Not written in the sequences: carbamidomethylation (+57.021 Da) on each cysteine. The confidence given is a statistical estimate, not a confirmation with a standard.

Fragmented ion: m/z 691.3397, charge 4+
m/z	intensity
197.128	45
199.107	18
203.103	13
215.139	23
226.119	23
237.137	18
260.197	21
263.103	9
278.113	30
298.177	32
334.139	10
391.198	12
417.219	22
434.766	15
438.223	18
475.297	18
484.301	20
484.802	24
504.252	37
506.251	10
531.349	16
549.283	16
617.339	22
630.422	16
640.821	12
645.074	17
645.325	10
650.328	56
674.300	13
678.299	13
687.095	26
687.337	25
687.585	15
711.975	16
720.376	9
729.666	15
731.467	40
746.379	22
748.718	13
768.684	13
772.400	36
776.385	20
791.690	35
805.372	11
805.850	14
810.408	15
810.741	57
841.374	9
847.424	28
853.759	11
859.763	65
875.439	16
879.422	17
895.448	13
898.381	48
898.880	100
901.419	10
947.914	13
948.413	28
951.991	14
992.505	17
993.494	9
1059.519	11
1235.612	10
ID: DAFDAGERPSFDRDTDVHTVASLLK
Confidence: 0.90
Other contenders: -
Explained intensity: 27%
Bond coverage: 7 of 24
Source protein: Rho GTPase-activating protein 25 (ARHGAP25, P42331)
Neutral mass: 2761.330 Da
Fragment matches: 260.197 [y2] | 334.139 [b3] | 434.766 [y8^2+] | 475.297 [y9-18^2+] | 484.301 [y9^2+] | 484.802 [y9^2+ iso1] | 531.349 [y5] | 630.422 [y6] | 731.467 [y7] | 810.408 [y22^3+] | 898.381 [b16^2+] | 898.880 [b16^2+ iso1] | 947.914 [b17^2+] | 948.413 [b17^2+ iso1]

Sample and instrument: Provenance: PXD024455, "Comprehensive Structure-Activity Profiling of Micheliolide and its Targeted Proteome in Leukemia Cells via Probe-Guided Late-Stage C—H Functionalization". Organism(s): Homo sapiens. Proteins were cut into peptides with trypsin. Fragmentation: HCD; instrument: Q Exactive Plus.